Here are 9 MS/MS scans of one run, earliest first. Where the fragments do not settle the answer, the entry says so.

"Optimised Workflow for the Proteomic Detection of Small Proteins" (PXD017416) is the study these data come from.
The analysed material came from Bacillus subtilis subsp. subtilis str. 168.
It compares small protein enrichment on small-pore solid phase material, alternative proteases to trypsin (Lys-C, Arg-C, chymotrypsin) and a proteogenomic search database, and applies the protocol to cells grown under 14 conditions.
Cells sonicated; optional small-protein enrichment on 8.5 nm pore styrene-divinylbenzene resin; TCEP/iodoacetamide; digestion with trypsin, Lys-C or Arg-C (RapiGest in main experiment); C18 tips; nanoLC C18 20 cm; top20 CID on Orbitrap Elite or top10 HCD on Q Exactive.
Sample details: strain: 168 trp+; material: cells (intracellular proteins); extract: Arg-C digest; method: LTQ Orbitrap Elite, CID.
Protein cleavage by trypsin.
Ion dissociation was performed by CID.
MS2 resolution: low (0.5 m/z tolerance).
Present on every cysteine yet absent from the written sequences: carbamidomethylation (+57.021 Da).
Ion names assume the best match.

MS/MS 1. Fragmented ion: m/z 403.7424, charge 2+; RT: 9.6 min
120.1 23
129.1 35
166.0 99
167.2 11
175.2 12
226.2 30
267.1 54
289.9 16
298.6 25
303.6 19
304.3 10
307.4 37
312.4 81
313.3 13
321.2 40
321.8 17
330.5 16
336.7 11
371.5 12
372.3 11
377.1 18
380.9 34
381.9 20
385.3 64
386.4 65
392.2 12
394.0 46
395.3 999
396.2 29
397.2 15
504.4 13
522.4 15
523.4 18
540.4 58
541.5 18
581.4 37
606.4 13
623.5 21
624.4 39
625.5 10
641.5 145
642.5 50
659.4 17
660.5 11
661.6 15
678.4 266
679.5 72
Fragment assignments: no assignments
Top hit: unidentified

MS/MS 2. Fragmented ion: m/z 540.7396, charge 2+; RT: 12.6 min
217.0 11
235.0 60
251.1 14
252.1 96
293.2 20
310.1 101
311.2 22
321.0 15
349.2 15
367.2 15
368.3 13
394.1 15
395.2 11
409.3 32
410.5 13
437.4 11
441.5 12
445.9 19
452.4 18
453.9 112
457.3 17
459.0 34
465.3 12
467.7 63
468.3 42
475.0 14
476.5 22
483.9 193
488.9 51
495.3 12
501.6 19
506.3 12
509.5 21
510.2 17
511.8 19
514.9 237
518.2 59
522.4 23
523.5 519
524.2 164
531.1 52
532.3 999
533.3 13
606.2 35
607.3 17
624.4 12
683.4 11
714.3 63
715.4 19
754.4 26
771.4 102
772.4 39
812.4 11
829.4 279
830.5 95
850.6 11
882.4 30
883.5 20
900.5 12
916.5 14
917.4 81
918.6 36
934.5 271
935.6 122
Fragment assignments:
ion	m/z
y2 +YQ	310.1
y5 +KEF	714.3
y6 +D	829.4
y7++ +H	483.9
b2 +NH	252.1
b6	771.4
b7 +Y	934.5
b7++	467.7
b2-NH3	235.0
b5-H2O	606.2
b6-NH3	754.4
b7-NH3	917.4
y5 13C	715.4
b6 13C	772.4
y6 13C	830.5
b7-NH3 13C	918.6
b7 13C	935.6
Top hit: NHDKEFYQ, probability 99%
Modified residues: none; Monoisotopic mass: 1079.4672 Da; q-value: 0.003; Order taken from the database: K4-F6

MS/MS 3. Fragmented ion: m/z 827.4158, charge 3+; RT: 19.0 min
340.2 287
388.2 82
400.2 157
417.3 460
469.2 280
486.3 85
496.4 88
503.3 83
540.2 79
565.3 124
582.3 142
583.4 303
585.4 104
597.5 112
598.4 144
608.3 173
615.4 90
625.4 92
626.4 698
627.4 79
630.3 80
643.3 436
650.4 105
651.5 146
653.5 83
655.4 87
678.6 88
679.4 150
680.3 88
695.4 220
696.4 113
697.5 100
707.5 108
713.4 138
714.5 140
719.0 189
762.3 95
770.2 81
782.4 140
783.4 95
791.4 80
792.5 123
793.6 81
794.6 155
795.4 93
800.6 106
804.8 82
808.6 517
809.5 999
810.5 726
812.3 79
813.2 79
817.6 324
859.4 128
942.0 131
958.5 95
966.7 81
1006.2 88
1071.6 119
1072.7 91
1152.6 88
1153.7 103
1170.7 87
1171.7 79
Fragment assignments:
ion	m/z
y3 +VNR	388.2
y4 +D	503.3
y9++	540.2
y11++ +Q[Deamidated]T	655.4
y16++	942.0
y17++ +K	1006.2
b6	598.4
y4-NH3	486.3
y7-NH3	812.3
b15-H2O++	817.6
b21++ or b11-H2O	1153.7
Top hit: ATALLKEKNSDQ[Deamidated]TIHPNDDVNR, probability 55%; alternatively ATALLKEKNSDQTIHPN[Deamidated]DDVNR, probability 5%
These differ only in where the modification sits.

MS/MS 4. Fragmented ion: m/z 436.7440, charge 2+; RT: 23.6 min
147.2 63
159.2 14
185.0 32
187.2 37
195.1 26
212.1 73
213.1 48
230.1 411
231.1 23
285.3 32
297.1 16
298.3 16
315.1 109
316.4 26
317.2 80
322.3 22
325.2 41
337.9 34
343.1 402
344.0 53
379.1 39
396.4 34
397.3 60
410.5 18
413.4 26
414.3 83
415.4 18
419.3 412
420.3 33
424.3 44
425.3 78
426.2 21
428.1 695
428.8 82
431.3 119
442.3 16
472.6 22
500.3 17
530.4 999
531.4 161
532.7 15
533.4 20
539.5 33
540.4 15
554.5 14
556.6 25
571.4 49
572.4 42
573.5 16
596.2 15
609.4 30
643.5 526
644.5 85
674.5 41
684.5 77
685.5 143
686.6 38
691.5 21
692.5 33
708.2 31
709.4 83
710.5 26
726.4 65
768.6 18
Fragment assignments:
ion	m/z
y1 +K	147.2
y3 +GI	317.2
y4 +N	431.3
y5 +V	530.4
y6 +I	643.5
y6++	322.3
b2 +DN	230.1
b3 +I	343.1
b4 +V	442.3
b7 +NGI	726.4
b2-H2O	212.1
b3-H2O	325.2
b4-H2O	424.3
b4-NH3	425.3
b7-NH3	709.4
a3	315.1
y4-NH3 or a4	414.3
parent-H2O++	428.1
b4-NH3 13C	426.2
y5 13C	531.4
y6 13C	644.5
b7-NH3 13C	710.5
Top hit: DNIVNGIK, probability 99%
Modified residues: none; Monoisotopic mass: 871.4763 Da; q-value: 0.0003; Order taken from the database: D1-N2, G6-I7

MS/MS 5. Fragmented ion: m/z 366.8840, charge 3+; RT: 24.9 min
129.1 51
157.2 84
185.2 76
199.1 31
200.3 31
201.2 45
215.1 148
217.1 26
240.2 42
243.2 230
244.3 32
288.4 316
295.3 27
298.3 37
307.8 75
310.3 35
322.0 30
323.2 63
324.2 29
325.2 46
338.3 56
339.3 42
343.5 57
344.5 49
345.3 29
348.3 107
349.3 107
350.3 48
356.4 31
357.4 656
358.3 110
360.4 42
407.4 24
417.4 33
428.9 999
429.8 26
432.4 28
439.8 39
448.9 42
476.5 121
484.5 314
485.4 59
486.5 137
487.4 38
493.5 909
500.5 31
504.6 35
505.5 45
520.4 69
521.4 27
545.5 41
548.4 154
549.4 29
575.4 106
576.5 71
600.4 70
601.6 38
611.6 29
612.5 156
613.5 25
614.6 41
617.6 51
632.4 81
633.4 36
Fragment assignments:
ion	m/z
y4	486.5
y5 +K	614.6
y7++ +IE	428.9
y8++ +E	493.5
b3 +IEI	356.4
b8++	476.5
y8-H2O++	484.5
a2	215.1
y4 13C	487.4
Top hit: IEIEKPKIE, probability 98%
Modified residues: none; Monoisotopic mass: 1097.6332 Da; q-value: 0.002; Order taken from the database: P6-I8

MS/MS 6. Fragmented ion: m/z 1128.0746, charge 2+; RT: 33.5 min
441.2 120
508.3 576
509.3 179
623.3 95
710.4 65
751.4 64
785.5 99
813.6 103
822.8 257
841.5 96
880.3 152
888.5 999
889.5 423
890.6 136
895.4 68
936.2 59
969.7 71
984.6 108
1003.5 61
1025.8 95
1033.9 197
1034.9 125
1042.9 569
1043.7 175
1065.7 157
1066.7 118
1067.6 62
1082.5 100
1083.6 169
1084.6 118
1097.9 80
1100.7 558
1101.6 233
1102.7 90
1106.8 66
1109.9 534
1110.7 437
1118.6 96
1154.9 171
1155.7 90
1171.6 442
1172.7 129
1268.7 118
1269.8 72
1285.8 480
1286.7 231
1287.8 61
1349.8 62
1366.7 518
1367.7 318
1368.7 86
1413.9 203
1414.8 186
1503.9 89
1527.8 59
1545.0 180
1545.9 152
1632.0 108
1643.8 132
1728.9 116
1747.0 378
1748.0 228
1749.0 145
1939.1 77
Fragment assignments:
ion	m/z
y4	508.3
y5 +D	623.3
y6 +K	751.4
y7 +H	888.5
y8 +D	1003.5
y9 +P	1100.7
y10 +A	1171.6
y11 +N	1285.8
y12 +K	1413.9
y13 +M	1545.0
y14 +V	1643.8
y14++	822.8
y15++ +D	880.3
y18++ +PVE	1042.9
b7	710.4
b8 +M	841.5
b9 +K	969.7
b10 +N	1083.6
b11 +A	1154.9
b13 +PD	1366.7
b14 +H	1503.9
b15 +K	1632.0
b16 +D	1747.0
y11-NH3	1268.7
y13-NH3	1527.8
b10-H2O	1065.7
b13-NH3	1349.8
b16-H2O	1728.9
a8	813.6
a18	1939.1
parent-H2O++	1118.6
y4 13C	509.3
y7 13C	889.5
b10 13C	1084.6
y9 13C	1101.6
b11 13C	1155.7
y10 13C	1172.7
y11-NH3 13C	1269.8
y11 13C	1286.7
b13 13C	1367.7
y12 13C	1414.8
y13 13C	1545.9
b16 13C	1748.0
Top hit: GLPVEDVMKNAPDHKDGYIR via the M+1 peak, probability 95%
Modified residues: none; Monoisotopic mass: 2253.1212 Da; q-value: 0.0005; Order taken from the database: G1-L2, P3-E5, G17-R20

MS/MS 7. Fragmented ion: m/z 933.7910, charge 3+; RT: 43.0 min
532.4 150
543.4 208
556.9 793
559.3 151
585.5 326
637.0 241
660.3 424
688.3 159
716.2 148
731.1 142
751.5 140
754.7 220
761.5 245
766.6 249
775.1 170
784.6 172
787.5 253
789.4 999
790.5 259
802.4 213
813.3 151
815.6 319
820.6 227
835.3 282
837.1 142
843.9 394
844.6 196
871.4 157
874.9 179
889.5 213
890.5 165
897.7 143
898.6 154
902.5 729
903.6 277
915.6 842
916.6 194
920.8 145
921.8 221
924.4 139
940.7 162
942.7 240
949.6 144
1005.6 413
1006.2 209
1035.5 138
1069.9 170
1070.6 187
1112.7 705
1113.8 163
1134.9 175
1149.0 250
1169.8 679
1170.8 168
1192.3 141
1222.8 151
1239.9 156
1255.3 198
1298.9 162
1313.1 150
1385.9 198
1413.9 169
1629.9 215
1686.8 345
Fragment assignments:
ion	m/z
y4	532.4
y5 +Q	660.3
y6 +E	789.4
y7 +I	902.5
y9 +PI	1112.7
y9++	556.9
y10 +G	1169.8
y10++	585.5
y11 +E	1298.9
y12 +D	1413.9
b6	543.4
b9 +HYV	942.7
b14++	751.5
b16++ +EG	844.6
b18++ +PI	949.6
b19++ +I	1006.2
b20++ +E	1070.6
b21++ +Q	1134.9
b22++ +D	1192.3
b18-H2O++	940.7
b23-H2O++	1239.9
y6 13C	790.5
y7 13C	903.6
y9 13C	1113.8
y10 13C	1170.8
Top hit: LIGATSHYVTN[Deamidated]DLDEGPIIEQDIER, probability 75%; alternatively LIGATSHYVTNDLDEGPIIEQDIER via the M+1 peak, probability 15%
A deamidated peptide is hard to tell from a heavier isotope of the unmodified one.

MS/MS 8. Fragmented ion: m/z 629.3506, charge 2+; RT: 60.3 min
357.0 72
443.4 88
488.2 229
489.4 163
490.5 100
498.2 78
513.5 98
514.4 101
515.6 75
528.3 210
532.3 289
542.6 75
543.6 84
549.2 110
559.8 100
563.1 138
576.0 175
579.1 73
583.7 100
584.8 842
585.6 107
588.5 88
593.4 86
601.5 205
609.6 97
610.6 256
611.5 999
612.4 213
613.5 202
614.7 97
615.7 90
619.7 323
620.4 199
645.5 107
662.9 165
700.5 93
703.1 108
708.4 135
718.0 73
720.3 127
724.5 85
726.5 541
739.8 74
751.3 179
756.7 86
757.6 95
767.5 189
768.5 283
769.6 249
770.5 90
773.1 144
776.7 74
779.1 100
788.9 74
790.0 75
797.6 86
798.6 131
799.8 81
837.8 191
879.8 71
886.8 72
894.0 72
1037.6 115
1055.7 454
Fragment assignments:
ion	m/z
y5	532.3
y6 +I	645.5
b5	498.2
b7 +DI	726.5
b10 +DTI	1055.7
y5-H2O	514.4
b7-H2O	708.4
b10-H2O	1037.6
parent-H2O++	620.4
Top hit: TVSPLDIDTIIA, probability 80%

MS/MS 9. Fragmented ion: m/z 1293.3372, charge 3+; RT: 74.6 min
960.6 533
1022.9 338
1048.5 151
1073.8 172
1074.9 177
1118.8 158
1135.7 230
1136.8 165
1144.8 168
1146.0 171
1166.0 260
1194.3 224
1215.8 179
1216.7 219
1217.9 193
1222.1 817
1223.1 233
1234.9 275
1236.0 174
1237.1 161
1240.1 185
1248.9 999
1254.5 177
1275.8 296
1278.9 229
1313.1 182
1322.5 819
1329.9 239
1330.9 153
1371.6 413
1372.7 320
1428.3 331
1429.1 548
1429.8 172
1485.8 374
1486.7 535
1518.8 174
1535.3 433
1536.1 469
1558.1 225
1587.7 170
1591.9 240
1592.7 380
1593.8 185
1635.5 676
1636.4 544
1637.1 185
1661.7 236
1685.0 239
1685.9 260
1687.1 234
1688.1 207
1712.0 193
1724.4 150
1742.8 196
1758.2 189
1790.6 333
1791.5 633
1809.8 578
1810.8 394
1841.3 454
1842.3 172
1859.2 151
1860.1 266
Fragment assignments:
ion	m/z
y9	960.6
y10 +L	1073.8
y11 +A	1144.8
y12 +A	1215.8
y14 +VN[Deamidated]	1429.8
y18	1860.1
y22++	1166.0
y25++ +AEL	1322.5
y27++ +LV	1428.3
y28++ +D	1485.8
y29++ +V	1535.3
y30++ +L	1591.9
y31++ +S	1635.5
y32++ +V	1685.0
y34++ +PN	1790.6
y34+++	1194.3
y35++ +T	1841.3
b10	1022.9
b11 +L	1135.7
b12 +V	1234.9
b35++	1809.8
b11-NH3	1118.8
b11 13C	1136.8
b12 13C	1236.0
Top hit: VPTPNVSLVDLVAELNQEVTAEEVN[Deamidated]AALKEAAEGDLK via the M+1 peak, probability 75%; alternatively VPTPNVSLVDLVAELNQ[Deamidated]EVTAEEVNAALKEAAEGDLK via the M+1 peak, probability 10%